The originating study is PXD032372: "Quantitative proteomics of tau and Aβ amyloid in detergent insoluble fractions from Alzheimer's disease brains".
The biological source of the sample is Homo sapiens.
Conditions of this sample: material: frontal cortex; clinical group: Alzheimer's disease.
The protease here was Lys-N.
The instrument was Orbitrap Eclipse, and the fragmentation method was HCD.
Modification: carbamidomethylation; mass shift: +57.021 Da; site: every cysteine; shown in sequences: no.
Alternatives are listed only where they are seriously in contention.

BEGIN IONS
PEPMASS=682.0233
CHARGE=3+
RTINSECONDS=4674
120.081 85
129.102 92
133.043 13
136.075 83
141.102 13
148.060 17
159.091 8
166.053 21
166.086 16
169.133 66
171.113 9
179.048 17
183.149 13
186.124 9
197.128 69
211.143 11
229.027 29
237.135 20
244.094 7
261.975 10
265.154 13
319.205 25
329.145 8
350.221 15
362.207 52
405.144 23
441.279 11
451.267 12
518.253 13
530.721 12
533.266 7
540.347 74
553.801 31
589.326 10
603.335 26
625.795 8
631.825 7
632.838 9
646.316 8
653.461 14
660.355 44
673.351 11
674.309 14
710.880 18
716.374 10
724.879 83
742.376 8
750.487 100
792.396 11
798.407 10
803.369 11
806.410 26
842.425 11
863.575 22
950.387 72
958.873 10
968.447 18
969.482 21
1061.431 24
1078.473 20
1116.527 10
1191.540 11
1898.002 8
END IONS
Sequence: KATVHIQVNDVNEYAPVF, 90%
Mods: none
Chemical formula: C93H142N24O28
Precursor error: +2.7 ppm
Backbone bonds with an ion: 8 of 17
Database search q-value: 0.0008
Species: Homo sapiens
Neutral mass: 2043.048 Da
Order taken from the database: K1-D10
Peaks accounted for: 120.081 [imm(F)], 724.879 [b13++], 136.075 [imm(Y)], 362.207 [y3+], 660.355 [b12++], 553.801 [b10++], 806.410 [b14++], 603.335 [b11++], 166.086 [y1+], 350.221 [int(VHI)], 265.154 [y2+], 451.267 [int(TVHI)], 329.145 [int(VND)]